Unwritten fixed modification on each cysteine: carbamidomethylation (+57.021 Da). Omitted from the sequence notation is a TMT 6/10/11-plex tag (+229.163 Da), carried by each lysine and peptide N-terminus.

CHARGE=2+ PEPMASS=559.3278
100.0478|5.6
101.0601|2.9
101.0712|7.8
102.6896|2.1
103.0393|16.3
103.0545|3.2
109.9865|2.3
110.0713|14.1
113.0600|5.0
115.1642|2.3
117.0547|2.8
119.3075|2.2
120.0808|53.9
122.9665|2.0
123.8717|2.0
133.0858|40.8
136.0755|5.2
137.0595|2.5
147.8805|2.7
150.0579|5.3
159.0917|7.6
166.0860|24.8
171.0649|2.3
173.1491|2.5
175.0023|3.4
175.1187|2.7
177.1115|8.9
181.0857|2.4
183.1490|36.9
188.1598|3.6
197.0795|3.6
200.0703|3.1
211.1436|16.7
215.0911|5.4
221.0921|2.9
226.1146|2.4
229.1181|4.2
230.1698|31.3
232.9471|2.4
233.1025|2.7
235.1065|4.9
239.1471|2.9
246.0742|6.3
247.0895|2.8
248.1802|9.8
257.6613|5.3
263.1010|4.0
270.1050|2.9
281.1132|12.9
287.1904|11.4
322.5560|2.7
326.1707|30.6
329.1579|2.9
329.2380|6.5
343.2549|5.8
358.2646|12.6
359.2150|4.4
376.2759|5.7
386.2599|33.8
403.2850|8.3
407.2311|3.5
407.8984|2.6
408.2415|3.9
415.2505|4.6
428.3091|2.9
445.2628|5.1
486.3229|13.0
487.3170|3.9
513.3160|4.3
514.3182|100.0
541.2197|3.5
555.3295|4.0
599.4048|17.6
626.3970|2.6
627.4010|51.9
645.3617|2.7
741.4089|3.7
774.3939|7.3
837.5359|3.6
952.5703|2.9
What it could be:
* GVQLPLDF (98%)
Elemental formula: C50[13C]4H85N10[15N]O14
Explained intensity: 61%
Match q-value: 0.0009
Protein: BPI fold containing family A member 2 (BPIFA2, F7DU87)
Residues: 242-249
Protein's organism: Equus caballus
Neutral mass: 1116.641 Da
Cleavage: one end was not made by the enzyme
Fragment ions: 514.32 [b3], 120.08 [immonium F], 627.40 [b4], 183.15 [LP-CO internal], 386.26 [b2], 230.17 [whole tag], 326.17 [PLD internal], 166.09 [y1], 599.40 [a4], 211.14 [LP internal], 486.32 [a3], 281.11 [y2], 358.26 [a2], 287.19 [b1], 101.07 [immonium Q], 229.12 [LD internal], 263.10 [y2-H2O], 837.54 [b6], 952.57 [b7]

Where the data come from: The sample comes from Equus caballus. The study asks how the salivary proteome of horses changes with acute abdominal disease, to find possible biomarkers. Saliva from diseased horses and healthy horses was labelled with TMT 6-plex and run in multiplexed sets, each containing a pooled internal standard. Conditions of this sample: material: saliva; mixed conditions: acute abdominal disease and healthy horses with pooled internal standard. The protease here was trypsin. The instrument was Q Exactive Plus.